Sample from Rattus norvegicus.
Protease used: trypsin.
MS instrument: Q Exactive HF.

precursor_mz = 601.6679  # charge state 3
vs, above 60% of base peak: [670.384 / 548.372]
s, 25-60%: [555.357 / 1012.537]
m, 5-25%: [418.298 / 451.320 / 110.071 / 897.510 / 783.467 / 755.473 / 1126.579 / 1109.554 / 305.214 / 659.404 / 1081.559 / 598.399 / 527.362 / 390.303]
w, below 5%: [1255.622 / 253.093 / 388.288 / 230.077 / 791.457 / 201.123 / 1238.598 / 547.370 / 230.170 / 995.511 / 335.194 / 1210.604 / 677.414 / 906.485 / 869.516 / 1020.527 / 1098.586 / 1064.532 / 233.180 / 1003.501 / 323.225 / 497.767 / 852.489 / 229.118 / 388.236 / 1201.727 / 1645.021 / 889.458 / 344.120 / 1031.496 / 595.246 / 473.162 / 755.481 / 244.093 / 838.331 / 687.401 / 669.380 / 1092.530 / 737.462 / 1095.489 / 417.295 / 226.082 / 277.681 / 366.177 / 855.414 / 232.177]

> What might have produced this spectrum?
1. (+304.21)-IHDINDNEPK(+304.21), 0.99

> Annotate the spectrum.
110.07: immonium H; 201.12: internal DI-CO; 226.08: internal NE-H2O; 229.12: internal DI; 230.08: internal ND; 244.09: internal NE; 253.09: internal HD; 305.21: cleaved tag; 344.12: internal NDN; 366.18: internal HDI; 390.30: a1; 418.30: b1; 451.32: y1; 473.16: internal NDNE; 497.77: b6-H2O²⁺; 527.36: a2; 548.37: y2; 555.36: b2; 659.40: y3-H2O; 670.38: b3; 677.41: y3; 755.47: a4; 783.47: b4; 791.46: y4; 869.52: a5; 889.46: y5-NH3; 897.51: b5; 906.49: y5; 995.51: b6-NH3; 1003.50: y6-NH3; 1012.54: b6; 1020.53: y6; 1098.59: a7; 1109.55: b7-NH3; 1126.58: b7; 1238.60: b8-NH3; 1255.62: b8

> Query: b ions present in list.
b1, b2, b3, b4, b5, b6, b7 and b8.

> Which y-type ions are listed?
y1, y2, y3, y4, y5 and y6.

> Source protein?
Cadherin 9 (Cdh9, A0ABK0LDS0), residues 167 to 176.

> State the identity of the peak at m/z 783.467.
m/z 783.467 is labelled b4, which refers to the first 4 residues (IHDI), charge 1+.